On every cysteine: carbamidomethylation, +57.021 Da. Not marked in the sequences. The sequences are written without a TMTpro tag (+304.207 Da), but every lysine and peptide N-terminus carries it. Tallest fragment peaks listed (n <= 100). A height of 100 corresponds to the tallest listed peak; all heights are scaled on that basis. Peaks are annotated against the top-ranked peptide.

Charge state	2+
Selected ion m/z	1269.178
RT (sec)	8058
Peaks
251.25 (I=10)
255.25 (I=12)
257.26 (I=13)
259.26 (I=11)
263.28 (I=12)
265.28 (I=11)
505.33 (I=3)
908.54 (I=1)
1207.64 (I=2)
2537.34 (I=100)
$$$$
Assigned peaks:
505.33 b2+
908.54 y6+
1207.64 y9+
2537.34 prec+
Top hit: SIPMSTVFYPSDGVATEK
Reliability: 0.60
Other contenders: anything else, probability 0.40
Precursor neutral mass: 2536.341 Da

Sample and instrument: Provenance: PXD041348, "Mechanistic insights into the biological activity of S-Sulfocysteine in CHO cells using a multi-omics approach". Organism of origin: Cricetulus griseus. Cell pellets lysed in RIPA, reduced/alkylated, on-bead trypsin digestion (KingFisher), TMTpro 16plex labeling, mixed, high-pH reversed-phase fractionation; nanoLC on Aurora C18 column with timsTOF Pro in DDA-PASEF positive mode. Protease for the digest: trypsin. Run on timsTOF Pro.